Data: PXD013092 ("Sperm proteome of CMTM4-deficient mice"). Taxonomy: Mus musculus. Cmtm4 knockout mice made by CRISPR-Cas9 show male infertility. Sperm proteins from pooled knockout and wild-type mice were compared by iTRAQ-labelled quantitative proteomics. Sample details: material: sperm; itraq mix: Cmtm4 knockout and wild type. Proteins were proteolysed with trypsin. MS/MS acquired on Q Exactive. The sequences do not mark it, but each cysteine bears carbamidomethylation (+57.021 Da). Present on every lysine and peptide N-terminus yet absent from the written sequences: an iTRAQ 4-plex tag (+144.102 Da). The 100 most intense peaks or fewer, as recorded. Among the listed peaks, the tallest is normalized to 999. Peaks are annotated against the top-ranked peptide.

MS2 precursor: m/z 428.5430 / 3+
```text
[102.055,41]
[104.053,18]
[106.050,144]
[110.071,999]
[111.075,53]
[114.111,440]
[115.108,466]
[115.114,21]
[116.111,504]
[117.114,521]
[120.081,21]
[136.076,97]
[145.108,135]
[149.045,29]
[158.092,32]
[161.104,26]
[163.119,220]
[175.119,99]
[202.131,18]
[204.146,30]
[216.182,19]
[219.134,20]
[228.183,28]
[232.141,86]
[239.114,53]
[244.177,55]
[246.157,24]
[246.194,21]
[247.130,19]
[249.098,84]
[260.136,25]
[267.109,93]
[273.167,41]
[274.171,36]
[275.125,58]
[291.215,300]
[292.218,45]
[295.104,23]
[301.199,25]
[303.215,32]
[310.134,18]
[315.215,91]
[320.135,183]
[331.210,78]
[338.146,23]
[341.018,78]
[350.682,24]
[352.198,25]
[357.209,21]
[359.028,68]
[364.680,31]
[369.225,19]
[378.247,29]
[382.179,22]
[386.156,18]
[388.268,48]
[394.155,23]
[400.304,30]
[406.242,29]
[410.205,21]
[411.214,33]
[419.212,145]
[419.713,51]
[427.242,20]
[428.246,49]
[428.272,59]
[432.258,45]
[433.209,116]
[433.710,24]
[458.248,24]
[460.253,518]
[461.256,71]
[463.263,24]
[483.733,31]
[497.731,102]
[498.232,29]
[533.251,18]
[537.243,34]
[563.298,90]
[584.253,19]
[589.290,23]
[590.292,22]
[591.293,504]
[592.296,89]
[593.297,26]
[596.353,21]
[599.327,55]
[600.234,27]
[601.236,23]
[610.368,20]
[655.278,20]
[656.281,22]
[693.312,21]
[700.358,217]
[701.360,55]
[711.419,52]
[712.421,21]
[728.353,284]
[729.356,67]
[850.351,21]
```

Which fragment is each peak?
y1 at 106.050, y2 at 219.134, y4 at 419.212, b1 at 232.141, b2 at 331.210, b3 at 460.253, b4 at 591.293, b5 at 728.353, b5²⁺ at 364.680, b6²⁺ at 433.209, b7²⁺ at 497.731, b8²⁺ at 533.251, a1 at 204.146, a2 at 303.215, a3 at 432.258, a4 at 563.298, a5 at 700.358, int(HE-CO) at 239.114, int(HH-CO) at 247.130, int(HE-H2O) at 249.098, int(HE) at 267.109, int(HH) at 275.125, int(HEA-H2O) at 320.135, int(HEA) at 338.146, imm E at 102.055, imm M at 104.053, imm H at 110.071, intact tag at 145.108, tag reporter at 114.111, tag reporter at 115.108, tag reporter at 115.114, tag reporter at 116.111, tag reporter at 117.114, imm H+i at 111.075, b6²⁺+i at 433.710, b3+i at 461.256, b7²⁺+i at 498.232, b4+i at 592.296, b4+2i at 593.297, a5+i at 701.360, b5+i at 729.356

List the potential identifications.
SVEMHHEALS (prob. 99%)

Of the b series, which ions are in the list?
b1, b2, b3, b4, b5, b6, b7 and b8.

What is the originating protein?
Elongation factor 1-alpha 1 (Eef1a1, P10126), residues 291 to 300 (other genes whose proteins hold it: 1).

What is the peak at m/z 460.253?
Ion: b3. m/z: 460.253. Corresponds to the first 3 residues (SVE), charge 1+.